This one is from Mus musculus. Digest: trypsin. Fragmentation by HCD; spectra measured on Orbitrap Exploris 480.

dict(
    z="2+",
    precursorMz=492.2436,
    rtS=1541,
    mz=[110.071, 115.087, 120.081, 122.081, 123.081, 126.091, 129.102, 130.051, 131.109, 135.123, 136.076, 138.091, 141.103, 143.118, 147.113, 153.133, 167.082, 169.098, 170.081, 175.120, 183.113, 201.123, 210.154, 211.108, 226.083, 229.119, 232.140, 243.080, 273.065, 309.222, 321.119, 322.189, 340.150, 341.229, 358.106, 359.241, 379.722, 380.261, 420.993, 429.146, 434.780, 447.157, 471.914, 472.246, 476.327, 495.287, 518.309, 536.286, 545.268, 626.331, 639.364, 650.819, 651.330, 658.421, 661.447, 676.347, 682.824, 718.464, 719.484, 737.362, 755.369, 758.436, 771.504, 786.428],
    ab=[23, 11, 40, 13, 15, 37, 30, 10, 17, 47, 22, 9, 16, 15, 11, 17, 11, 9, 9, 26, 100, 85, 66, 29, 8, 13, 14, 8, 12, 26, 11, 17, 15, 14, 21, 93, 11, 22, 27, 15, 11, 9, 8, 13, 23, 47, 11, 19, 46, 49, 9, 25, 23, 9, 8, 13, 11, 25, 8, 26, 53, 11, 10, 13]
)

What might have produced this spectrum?
EVEMDAVGK[Label:13C(6)]
Assignment confidence: 99%

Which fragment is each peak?
- 201.123: a(2)
- 210.154: y(2)
- 755.369: y(7)
- 626.331: y(6)
- 495.287: y(5)
- 135.123: y(1)-H2O
- 211.108: b(2)-H2O
- 309.222: y(3)
- 737.362: y(7)-H2O
- 380.261: y(4)
- 153.133: y(1)
- 340.150: b(3)-H2O
- 229.119: b(2)
- 447.157: internal-EMDA

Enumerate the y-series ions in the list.
y1, y2, y3, y4, y5, y6 and y7.

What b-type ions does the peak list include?
b2.

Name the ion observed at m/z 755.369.
The ion y(7) accounts for m/z 755.369: the last 7 residues (EMDAVGK), charge 1+.